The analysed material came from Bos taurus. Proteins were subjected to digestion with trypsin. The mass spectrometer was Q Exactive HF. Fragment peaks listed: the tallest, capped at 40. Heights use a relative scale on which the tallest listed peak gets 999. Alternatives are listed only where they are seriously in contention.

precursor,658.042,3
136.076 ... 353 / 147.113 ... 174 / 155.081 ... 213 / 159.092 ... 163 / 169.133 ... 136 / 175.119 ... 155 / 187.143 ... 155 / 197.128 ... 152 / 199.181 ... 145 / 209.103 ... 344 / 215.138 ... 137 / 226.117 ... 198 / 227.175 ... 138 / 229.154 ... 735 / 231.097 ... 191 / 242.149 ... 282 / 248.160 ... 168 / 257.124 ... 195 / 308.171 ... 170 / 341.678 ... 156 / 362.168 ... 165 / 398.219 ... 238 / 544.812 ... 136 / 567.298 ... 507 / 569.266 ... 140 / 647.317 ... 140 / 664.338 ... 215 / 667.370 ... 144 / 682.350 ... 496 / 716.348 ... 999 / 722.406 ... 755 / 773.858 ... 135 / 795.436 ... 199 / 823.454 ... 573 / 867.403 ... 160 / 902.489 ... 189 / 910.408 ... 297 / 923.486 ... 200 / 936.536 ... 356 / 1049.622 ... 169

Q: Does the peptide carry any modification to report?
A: Negative.

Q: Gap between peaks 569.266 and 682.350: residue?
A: Gap of 113.084 observed, consistent with residue mass 113.084 for leucine or isoleucine (L/I).

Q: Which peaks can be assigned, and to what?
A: {"y1": 147.11, "y2": 248.16, "y6": 722.41, "y7": 823.45, "y8": 936.54, "y9": 1049.62, "b2": 257.12, "b5": 569.27, "b6": 682.35, "b7": 795.44, "b8": 923.49, "b6-H2O": 664.34, "internal PTY": 362.17, "imm(Y)": 136.08}

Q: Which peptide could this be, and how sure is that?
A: QQPQSLLQLLTPTYITK (very strong, 99%)

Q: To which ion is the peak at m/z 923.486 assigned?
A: What appears at m/z 923.486 is b8, namely the first 8 residues (QQPQSLLQ), charge 1+.